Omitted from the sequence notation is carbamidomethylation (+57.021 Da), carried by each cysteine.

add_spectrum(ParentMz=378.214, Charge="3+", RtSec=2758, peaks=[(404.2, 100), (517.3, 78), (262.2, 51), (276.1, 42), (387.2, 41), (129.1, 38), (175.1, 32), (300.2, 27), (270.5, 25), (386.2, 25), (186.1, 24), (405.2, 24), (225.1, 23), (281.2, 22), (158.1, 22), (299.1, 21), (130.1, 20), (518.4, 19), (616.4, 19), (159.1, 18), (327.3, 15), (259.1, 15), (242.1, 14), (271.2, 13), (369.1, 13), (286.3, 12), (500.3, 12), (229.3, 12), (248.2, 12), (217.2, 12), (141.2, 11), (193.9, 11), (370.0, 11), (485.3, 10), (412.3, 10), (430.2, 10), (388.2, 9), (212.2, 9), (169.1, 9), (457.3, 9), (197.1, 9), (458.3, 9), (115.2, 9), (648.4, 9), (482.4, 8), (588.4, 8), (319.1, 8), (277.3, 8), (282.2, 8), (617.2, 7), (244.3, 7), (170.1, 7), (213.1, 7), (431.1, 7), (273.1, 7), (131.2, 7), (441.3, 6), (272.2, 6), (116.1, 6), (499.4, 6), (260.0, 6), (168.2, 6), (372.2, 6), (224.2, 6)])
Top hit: GKLWMLQTR
Conf.: 0.99
Chemical formula: C51H85N15O12S | Calculated monoisotopic mass: 1131.6223 Da | Share of listed intensity explained: 50% | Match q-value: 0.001 | Precursor neutral mass: 1131.620 Da | Residues whose order the peaks leave open: G1-K2, L3-W4
Assigned peaks: y1 (175.1), y2 (276.1), y3 (404.2), y4 (517.3), y5 (648.4), b2 (186.1), b4 (485.3), b5 (616.4), y3-H2O (386.2), y3-NH3 (387.2), b2-H2O (168.2), b3-H2O (281.2), a3 (271.2), a2 or y1-NH3 (158.1), y4++ or y2-NH3 (259.1), W immonium (159.1), y3-NH3 13C (388.2), y3 13C (405.2), y4 13C (518.4), b5 13C (617.2)

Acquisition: organism=Methylorubrum extorquens PA1. Sample conditions: strain: PA1; material: bacterial cells. The protease used was trypsin. MS2 spectra: HCD, acquired on Orbitrap Fusion. MS2 resolution: low (0.5 m/z tolerance).